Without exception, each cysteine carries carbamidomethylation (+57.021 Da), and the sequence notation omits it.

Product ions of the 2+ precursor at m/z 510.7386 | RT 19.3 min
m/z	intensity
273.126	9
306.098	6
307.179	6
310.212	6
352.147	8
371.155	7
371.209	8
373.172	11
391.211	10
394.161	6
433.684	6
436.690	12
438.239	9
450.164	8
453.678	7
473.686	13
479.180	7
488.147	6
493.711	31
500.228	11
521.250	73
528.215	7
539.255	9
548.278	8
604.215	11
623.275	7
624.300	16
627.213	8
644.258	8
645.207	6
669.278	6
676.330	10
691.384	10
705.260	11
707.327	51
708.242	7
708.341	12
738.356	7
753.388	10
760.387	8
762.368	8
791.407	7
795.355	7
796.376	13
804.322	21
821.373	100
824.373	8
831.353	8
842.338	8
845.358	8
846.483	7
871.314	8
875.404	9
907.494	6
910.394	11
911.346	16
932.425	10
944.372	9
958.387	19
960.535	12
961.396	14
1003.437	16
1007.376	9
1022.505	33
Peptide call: AQNWMTNR [about even]
Precursor neutral mass: 1019.463 Da
Peaks accounted for:
500.228	b4+
521.250	y4+
707.327	y5+
821.373	y6+

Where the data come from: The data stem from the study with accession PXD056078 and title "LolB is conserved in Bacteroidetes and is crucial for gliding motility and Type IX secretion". The biological material was derived from Flavobacterium johnsoniae. Digestion protease: trypsin. Instrument for these spectra: timsTOF Pro.